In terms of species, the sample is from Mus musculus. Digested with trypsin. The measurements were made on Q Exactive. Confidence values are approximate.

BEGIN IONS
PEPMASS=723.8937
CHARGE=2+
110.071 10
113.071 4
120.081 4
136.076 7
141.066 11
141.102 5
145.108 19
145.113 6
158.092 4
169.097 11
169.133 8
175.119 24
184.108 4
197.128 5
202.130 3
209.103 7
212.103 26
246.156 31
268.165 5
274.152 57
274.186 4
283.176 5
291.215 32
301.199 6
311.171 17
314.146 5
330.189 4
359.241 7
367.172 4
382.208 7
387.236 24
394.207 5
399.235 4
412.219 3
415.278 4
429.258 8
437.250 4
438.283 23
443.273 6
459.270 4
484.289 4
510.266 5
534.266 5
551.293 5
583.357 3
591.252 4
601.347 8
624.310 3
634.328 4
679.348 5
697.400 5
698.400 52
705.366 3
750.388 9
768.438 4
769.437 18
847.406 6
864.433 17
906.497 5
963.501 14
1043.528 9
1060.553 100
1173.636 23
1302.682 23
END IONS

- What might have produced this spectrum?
  [iTRAQ4plex]-ELPVNAQNYVR, probability 99%

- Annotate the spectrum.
  1060.553: y9
274.152: b1
246.156: a1
175.119: y1
387.236: b2
1173.636: y10
145.108: tag ion
864.433: y7
311.171: int PVN
963.501: y8
1043.528: y9-NH3
750.388: y6
169.133: int PV-CO
136.076: immonium Y
382.208: int PVNA
359.241: a2
847.406: y7-NH3
510.266: int PVNAQ
197.128: int PV
697.400: b5
534.266: y4-NH3
314.146: int NAQ
679.348: y5
551.293: y4
484.289: b3
274.186: y2
437.250: y3
158.092: y1-NH3
768.438: b6
583.357: b4
624.310: int PVNAQN